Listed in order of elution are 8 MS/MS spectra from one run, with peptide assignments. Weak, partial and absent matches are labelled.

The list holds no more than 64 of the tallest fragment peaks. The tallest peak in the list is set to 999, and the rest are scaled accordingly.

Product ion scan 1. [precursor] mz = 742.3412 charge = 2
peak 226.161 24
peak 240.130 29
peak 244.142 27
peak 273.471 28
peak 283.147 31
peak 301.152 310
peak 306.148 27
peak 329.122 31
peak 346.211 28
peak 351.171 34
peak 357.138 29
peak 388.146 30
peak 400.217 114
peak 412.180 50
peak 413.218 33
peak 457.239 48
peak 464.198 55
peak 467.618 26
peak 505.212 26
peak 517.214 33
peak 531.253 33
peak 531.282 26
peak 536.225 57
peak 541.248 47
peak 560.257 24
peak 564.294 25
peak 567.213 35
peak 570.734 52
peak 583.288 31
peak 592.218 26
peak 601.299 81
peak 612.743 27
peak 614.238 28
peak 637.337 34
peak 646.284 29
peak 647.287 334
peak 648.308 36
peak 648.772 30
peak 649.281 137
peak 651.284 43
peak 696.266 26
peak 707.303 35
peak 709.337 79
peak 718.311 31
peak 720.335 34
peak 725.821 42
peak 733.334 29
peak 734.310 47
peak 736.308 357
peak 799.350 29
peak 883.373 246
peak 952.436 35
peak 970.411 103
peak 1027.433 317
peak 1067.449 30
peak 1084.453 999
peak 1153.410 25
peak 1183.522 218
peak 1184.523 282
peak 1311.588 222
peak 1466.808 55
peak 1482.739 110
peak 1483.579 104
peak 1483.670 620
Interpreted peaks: 464.198 is y4 | 649.281 is y6 +GQ | 736.308 is y7 +S | 883.373 is y8 +F | 970.411 is y9 +S | 1027.433 is y10 +G | 1084.453 is y11 +G | 1183.522 is y12 +V | 1311.588 is y13 +Q | 301.152 is b3 +TAQ | 400.217 is b4 +V | 457.239 is b5 +G | 601.299 is b7 +GS | 718.311 is y7-H2O | 505.212 is y10-H2O++ | 647.287 is y13-H2O++ | 583.288 is b7-H2O | 733.334 is p-H2O++ | 1483.670 is p | 388.146 is int. SGQD | 1184.523 is y12 isotope
Putative IDs:
1. TAQVGGSFSGQDSDK, probability 0.99

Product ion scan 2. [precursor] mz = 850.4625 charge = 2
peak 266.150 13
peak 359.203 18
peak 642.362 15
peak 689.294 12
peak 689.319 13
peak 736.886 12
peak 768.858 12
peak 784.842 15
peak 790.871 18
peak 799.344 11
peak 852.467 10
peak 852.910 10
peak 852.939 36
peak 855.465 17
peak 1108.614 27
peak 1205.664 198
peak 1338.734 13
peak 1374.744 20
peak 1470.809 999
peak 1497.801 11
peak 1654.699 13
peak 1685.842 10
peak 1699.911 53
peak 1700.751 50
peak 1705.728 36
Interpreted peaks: 359.203 is y3 +PSR | 855.465 is y8 | 1108.614 is y11 +PGV | 1205.664 is y12 +P | 1470.809 is y15 +PPA | 1699.911 is p | 266.150 is int. PPA
Putative IDs:
1. TQPPAPPGVSPQALPSR, probability 0.90

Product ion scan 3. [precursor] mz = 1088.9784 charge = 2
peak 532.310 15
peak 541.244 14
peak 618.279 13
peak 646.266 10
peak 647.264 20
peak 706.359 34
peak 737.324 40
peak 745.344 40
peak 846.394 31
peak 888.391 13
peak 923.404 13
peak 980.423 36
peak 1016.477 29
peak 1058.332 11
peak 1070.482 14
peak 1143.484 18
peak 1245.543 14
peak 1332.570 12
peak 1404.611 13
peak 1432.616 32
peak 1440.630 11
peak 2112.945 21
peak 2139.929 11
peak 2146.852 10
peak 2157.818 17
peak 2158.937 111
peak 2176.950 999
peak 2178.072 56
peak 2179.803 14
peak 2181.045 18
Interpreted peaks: 532.310 is y5 | 706.359 is y6 +C(pam) | 1016.477 is y8 +YF | 1404.611 is y12 | 888.391 is b8 | 1143.484 is b11-H2O
Putative IDs:
1. ITNVSEEDSGEYFC(pam)LASNK, probability 0.90

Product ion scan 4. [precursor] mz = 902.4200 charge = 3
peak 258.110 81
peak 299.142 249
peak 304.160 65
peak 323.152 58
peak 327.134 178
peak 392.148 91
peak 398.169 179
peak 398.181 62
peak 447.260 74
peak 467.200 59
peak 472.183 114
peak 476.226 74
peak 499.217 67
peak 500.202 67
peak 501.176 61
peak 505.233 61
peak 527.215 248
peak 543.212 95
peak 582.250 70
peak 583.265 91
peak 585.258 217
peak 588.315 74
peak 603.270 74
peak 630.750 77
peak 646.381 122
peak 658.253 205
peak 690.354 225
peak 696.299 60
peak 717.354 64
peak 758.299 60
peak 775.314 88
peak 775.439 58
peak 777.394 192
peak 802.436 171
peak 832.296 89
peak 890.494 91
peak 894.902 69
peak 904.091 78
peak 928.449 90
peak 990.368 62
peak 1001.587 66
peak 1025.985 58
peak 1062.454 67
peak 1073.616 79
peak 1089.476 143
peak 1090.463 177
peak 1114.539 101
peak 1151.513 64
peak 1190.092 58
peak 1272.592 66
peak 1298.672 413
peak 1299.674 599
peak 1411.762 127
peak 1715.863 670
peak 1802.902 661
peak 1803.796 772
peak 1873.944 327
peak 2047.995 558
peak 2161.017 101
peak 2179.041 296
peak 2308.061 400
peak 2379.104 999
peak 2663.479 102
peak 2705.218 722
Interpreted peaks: 646.381 is y5 | 1001.587 is y8 +LLE | 1715.863 is y15 | 1802.902 is y16 +S | 1873.944 is y17 +A | 2047.995 is y18 +C(pam) | 2179.041 is y19 +M | 2308.061 is y20 +E | 2379.104 is y21 +A | 327.134 is b2 +YY | 398.169 is b3 +A | 527.215 is b4 +E | 658.253 is b5 +M | 832.296 is b6 +C(pam) | 990.368 is b8 +AS | 2161.017 is y19-H2O | 299.142 is a2 | 499.217 is a4 | 2705.218 is p
Putative IDs:
1. YYAEMC(pam)ASPDQSDTALLEEELKK, probability 0.90

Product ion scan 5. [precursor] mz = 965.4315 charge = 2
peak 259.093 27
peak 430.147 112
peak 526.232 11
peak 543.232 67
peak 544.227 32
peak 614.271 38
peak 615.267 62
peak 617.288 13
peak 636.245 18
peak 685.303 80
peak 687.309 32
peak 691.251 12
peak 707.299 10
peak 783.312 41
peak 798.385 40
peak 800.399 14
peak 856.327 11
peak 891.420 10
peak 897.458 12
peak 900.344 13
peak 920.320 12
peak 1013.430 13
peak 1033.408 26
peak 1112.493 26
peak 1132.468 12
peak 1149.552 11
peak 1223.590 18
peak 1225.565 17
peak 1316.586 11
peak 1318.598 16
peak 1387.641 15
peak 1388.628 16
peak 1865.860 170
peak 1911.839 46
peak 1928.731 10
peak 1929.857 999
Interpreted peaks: 1316.586 is y16 | 1387.641 is y17 +A | 543.232 is b5 | 614.271 is b6 +A | 685.303 is b7 +A | 1013.430 is y12-NH3 | 1929.857 is p
Putative IDs:
1. MEQPGAAASGAGGGSEEPGGGR, probability 0.60

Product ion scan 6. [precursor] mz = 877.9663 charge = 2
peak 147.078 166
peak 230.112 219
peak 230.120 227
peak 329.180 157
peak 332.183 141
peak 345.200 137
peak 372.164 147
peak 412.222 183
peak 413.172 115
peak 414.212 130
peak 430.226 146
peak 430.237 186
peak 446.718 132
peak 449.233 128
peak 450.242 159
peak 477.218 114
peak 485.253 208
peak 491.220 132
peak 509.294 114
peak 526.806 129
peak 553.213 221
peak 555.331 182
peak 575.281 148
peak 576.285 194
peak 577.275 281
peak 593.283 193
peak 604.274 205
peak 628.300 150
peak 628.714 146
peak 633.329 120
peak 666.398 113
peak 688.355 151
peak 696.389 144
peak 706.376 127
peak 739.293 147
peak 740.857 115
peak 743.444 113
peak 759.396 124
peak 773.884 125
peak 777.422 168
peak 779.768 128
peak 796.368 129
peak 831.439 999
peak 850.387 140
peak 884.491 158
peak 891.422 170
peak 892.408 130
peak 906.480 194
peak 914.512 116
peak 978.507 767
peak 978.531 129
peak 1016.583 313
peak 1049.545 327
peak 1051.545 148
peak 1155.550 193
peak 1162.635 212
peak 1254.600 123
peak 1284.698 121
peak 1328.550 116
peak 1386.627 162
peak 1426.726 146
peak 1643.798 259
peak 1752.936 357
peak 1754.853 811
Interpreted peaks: 831.439 is y7 | 978.507 is y8 +F | 1049.545 is y9 +A | 1162.635 is y10 +L | 1426.726 is y12 +TY | 230.112 is b2 +TQ | 329.180 is b3 +V | 430.226 is b4 +T | 593.283 is b5 +Y | 706.376 is b6 +L | 777.422 is b7 +A | 914.512 is y8-CH4SO | 412.222 is b4-H2O | 575.281 is b5-H2O | 688.355 is b6-H2O | 759.396 is b7-H2O | 906.480 is b8-H2O
Putative IDs:
1. TQVTYLAFPGEM(ox)LLR, probability 0.99

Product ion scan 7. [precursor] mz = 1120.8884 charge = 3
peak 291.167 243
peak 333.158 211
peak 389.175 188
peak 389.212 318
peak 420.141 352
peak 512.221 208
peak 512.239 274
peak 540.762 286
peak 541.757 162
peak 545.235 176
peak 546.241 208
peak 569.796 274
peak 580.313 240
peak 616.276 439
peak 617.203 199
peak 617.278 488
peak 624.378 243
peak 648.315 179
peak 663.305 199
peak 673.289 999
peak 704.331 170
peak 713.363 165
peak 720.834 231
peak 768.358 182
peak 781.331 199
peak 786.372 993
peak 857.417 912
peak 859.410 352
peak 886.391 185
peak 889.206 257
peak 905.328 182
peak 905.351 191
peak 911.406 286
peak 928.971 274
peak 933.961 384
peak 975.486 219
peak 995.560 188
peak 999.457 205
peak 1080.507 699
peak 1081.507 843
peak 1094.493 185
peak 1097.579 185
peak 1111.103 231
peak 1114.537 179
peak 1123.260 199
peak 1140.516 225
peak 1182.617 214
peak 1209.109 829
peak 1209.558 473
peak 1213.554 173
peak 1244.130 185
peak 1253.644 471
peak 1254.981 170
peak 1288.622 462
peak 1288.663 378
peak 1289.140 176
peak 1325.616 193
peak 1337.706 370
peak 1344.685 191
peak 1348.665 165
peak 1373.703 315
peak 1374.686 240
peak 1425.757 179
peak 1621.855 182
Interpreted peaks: 512.221 is y3 +YC(pam)R | 1080.507 is y9 | 540.762 is y9++ | 1209.558 is y10 +E | 1209.109 is y21++ | 1344.685 is y24++ +LAS | 545.235 is b5 | 616.276 is b6 +A | 673.289 is b7 +G | 786.372 is b8 +L | 857.417 is b9 +A | 768.358 is b8-H2O | 1081.507 is y9 isotope
Putative IDs:
1. (pyro)-QAAYQAGLASPENSEQLIIALEPEAASIYC(pam)R, probability 0.90

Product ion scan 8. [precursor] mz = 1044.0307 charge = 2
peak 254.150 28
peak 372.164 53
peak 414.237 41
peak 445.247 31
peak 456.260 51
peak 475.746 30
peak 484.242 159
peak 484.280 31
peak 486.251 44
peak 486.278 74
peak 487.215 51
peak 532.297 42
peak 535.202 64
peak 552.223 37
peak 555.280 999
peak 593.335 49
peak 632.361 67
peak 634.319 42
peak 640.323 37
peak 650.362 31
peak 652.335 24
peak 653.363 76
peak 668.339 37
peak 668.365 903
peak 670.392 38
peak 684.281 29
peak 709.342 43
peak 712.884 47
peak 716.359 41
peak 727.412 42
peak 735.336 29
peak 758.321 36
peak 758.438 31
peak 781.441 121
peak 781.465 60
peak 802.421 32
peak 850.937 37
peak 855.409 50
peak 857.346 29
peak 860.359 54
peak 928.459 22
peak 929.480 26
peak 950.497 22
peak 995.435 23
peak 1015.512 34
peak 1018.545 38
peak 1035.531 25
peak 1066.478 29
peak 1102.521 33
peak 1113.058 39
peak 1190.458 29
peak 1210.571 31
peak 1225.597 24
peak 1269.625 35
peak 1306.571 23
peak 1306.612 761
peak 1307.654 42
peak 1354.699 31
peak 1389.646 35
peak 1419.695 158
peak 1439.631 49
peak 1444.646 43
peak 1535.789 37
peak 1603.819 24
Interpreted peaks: 1306.612 is y11 | 1419.695 is y12 +I | 1603.819 is y14 +AL | 802.421 is y14++ | 484.242 is b5 | 555.280 is b6 +A | 668.365 is b7 +L | 781.465 is b8 +I | 650.362 is b7-H2O | 1035.531 is p-NH3++
Putative IDs:
1. QLNGAALIQQKTDEAPDFK, probability 0.40

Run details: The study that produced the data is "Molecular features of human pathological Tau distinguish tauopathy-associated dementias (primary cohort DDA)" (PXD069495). The sample originates from Homo sapiens. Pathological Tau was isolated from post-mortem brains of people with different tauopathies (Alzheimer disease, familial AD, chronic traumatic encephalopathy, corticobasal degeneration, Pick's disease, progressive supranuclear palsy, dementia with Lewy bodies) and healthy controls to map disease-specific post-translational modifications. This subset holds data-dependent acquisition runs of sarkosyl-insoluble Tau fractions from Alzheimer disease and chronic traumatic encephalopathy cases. Recorded for this sample: material: cerebral cortex; clinical group: Alzheimer disease; extract: sarkosyl-insoluble fraction. Peptides were generated by digestion with trypsin. The data come from timsTOF Pro.